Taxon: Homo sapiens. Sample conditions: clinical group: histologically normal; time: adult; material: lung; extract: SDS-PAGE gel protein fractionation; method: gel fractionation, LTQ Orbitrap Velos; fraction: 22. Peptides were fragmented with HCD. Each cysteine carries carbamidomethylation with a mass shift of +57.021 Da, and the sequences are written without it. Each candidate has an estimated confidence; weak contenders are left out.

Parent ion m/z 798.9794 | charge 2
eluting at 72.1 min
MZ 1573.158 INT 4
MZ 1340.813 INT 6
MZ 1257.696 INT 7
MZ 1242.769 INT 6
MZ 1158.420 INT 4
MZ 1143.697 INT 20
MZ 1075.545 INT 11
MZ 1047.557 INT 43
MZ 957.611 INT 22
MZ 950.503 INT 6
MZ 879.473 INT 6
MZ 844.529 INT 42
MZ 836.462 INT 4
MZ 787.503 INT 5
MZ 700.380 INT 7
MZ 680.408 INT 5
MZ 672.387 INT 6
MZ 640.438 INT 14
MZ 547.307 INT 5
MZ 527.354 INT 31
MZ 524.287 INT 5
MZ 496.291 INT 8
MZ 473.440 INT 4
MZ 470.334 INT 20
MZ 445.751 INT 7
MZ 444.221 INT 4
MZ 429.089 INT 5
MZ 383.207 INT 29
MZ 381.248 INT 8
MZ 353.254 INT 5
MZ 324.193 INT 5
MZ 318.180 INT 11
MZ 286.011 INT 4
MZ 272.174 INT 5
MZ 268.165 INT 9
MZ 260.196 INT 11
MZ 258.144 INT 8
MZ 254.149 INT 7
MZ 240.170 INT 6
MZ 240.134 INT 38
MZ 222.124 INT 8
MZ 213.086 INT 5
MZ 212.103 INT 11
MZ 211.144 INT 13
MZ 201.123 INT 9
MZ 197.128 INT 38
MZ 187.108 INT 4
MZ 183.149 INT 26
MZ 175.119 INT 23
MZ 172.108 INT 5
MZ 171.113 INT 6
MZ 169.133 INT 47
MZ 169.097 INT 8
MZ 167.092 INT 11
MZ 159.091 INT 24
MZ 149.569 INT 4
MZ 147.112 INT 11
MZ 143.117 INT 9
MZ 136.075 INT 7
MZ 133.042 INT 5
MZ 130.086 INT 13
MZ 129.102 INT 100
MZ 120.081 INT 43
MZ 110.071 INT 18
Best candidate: EKPVWLGFLGPIIK
Est. probability: 99%
Not ruled out: nothing close
Elemental formula: C80H125N17O17
Theoretical neutral mass: 1595.9439 Da
Error: +0.2 ppm
Explained intensity: 53%
Backbone bonds with an ion: 11 of 13
From protein: Ceruloplasmin (CP, P00450)
Observed mass: 1595.944 Da
Order not shown by the fragments: E1-K2, P11-I12
Ions assigned:
MZ 1573.158 INT 4 ?
MZ 1340.813 INT 6 ?
MZ 1257.696 INT 7 ?
MZ 1242.769 INT 6 y11
MZ 1158.420 INT 4 ?
MZ 1143.697 INT 20 y10
MZ 1075.545 INT 11 ?
MZ 1047.557 INT 43 ?
MZ 957.611 INT 22 y9
MZ 950.503 INT 6 ?
MZ 879.473 INT 6 ?
MZ 844.529 INT 42 y8
MZ 836.462 INT 4 ?
MZ 787.503 INT 5 y7
MZ 700.380 INT 7 int PVWLGF
MZ 680.408 INT 5 ?
MZ 672.387 INT 6 ?
MZ 640.438 INT 14 y6
MZ 547.307 INT 5 ?
MZ 527.354 INT 31 y5
MZ 524.287 INT 5 ?
MZ 496.291 INT 8 int PVWL
MZ 473.440 INT 4 ?
MZ 470.334 INT 20 y4
MZ 445.751 INT 7 ?
MZ 444.221 INT 4 ?
MZ 429.089 INT 5 ?
MZ 383.207 INT 29 int PVW
MZ 381.248 INT 8 int LGPI
MZ 353.254 INT 5 ?
MZ 324.193 INT 5 ?
MZ 318.180 INT 11 int LGF
MZ 286.011 INT 4 ?
MZ 272.174 INT 5 ?
MZ 268.165 INT 9 int LGP
MZ 260.196 INT 11 y2
MZ 258.144 INT 8 b2
MZ 254.149 INT 7 ?
MZ 240.170 INT 6 ?
MZ 240.134 INT 38 b2-H2O
MZ 222.124 INT 8 ?
MZ 213.086 INT 5 ?
MZ 212.103 INT 11 ?
MZ 211.144 INT 13 ?
MZ 201.123 INT 9 ?
MZ 197.128 INT 38 ?
MZ 187.108 INT 4 ?
MZ 183.149 INT 26 ?
MZ 175.119 INT 23 ?
MZ 172.108 INT 5 ?
MZ 171.113 INT 6 ?
MZ 169.133 INT 47 ?
MZ 169.097 INT 8 ?
MZ 167.092 INT 11 ?
MZ 159.091 INT 24 immonium W
MZ 149.569 INT 4 ?
MZ 147.112 INT 11 y1
MZ 143.117 INT 9 ?
MZ 136.075 INT 7 ?
MZ 133.042 INT 5 ?
MZ 130.086 INT 13 y1-NH3
MZ 129.102 INT 100 y1-H2O
MZ 120.081 INT 43 immonium F
MZ 110.071 INT 18 ?